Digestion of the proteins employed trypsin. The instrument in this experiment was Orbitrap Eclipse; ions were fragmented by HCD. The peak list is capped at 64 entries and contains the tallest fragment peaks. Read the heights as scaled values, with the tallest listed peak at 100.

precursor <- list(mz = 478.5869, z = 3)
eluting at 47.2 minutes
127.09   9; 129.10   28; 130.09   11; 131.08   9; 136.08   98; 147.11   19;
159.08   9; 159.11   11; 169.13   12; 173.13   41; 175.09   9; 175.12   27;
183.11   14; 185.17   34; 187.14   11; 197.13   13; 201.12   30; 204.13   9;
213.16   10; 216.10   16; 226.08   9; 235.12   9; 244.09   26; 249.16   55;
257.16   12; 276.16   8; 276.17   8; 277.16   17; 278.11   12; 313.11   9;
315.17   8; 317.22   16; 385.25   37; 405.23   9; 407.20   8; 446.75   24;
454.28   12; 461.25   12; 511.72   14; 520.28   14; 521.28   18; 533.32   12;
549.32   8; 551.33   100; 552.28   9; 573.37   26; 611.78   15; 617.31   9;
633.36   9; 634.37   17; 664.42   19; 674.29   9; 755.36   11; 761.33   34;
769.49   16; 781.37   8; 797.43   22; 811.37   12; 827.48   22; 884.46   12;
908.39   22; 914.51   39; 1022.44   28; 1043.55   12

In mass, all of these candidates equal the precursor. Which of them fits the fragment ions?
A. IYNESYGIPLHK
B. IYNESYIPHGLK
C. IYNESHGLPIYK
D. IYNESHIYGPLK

Answer: B, IYNESYIPHGLK.

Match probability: 99%
Ion assignments:
147.11	y1
317.22	y3
159.11	y3^2
454.28	y4
551.33	y5
276.17	y5^2
664.42	y6
827.48	y7
914.51	y8
1043.55	y9
277.16	b2
129.10	y1-H2O
130.09	y1-NH3
249.16	a2
405.23	internal IPHG
136.08	imm. Y
Probably co-isolated: VLSLNFSEC[+57.0215]HTK (3+), giving b2 213.16, y5 674.29, y6 761.33, y7 908.39, y8 1022.44